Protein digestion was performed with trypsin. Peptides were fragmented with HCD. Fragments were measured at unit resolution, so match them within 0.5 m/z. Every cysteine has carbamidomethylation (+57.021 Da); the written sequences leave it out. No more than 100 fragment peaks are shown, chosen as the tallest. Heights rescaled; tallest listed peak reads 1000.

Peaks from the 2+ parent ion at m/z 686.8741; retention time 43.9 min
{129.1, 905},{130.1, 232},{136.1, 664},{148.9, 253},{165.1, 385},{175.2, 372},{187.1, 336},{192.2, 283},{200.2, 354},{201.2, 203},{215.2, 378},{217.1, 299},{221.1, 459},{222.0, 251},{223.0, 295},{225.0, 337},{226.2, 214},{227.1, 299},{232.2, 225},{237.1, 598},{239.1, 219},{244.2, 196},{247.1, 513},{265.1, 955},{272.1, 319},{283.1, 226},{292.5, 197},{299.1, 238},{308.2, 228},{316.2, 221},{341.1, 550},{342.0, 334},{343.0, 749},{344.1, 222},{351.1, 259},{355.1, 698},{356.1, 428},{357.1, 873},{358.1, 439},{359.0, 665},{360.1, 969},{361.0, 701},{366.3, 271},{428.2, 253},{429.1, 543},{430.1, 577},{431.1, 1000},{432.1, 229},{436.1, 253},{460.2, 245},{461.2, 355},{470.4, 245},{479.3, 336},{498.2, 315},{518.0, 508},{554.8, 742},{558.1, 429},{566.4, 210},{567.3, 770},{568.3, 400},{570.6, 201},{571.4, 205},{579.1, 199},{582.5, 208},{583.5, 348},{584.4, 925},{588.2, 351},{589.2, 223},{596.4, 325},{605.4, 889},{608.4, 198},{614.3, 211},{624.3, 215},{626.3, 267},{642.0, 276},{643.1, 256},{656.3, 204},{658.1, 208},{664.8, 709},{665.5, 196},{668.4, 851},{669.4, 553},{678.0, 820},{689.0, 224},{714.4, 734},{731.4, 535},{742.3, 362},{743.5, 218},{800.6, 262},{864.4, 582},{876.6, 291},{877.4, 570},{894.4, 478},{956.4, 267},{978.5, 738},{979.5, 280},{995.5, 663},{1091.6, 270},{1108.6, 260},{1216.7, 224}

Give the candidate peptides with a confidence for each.
* YTITYFPVRGR (confident)

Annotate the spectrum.
ion	m/z
y1+	175.2
y2+	232.2
y5+	584.4
y6+	731.4
y6++	366.3
y7+	894.4
y8+	995.5
y9+	1108.6
y9++	554.8
y10++	605.4
b2+	265.1
b4+	479.3
y4-NH3+	470.4
y9-NH3+	1091.6
b2-H2O+	247.1
b4-H2O+	461.2
b5-H2O+	624.3
a2+	237.1
p-H2O++	678.0

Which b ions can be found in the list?
b2 and b4.

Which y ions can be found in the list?
y1, y2, y5, y6, y7, y8, y9 and y10.